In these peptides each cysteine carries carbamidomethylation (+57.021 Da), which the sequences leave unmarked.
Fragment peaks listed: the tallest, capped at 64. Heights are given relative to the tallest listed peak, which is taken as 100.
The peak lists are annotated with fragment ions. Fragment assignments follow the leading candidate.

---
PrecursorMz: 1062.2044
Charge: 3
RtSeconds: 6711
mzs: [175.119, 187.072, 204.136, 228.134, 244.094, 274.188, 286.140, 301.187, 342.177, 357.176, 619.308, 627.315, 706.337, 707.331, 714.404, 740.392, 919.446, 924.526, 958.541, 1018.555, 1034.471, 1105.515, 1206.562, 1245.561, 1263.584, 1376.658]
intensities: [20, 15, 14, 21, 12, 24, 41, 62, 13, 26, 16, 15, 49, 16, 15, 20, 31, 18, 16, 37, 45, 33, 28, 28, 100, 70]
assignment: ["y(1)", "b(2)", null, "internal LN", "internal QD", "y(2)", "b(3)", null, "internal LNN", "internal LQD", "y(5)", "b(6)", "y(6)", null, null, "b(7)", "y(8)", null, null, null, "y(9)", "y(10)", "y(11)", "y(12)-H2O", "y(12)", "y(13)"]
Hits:
* DAVLNNLALSDVNLQDIIGTADNVSSEEVR [almost certain]
Modified residues: none | Elemental formula: C133H222N38O52 | Error: +0.6 ppm | Intensity explained: 78% | From protein: PsbP C-terminal domain-containing protein (KIW84_055748, A0A9D5AK63) | Residues: 154-183 | Taxon: Pisum sativum | Neutral mass: 3183.591 Da | Order not shown by the fragments: D1-A2, L4-N6, A8-I17, N23-V24, S26-E28

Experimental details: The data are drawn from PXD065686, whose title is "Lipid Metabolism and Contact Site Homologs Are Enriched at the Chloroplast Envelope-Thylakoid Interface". Source organism: Lathyrus oleraceus. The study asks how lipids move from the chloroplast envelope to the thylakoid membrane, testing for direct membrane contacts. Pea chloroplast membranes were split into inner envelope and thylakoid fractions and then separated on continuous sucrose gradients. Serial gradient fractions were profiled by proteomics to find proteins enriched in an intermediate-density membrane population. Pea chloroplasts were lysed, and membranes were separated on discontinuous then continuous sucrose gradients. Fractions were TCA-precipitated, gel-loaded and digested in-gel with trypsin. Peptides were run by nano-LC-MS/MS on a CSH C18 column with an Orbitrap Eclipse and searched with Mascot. Recorded for this sample: material: chloroplast membrane fraction; extract: sucrose gradient membrane fraction, in-gel tryptic digest. Enzymatic digestion was performed using trypsin. Tandem mass spectra were obtained on Orbitrap Eclipse.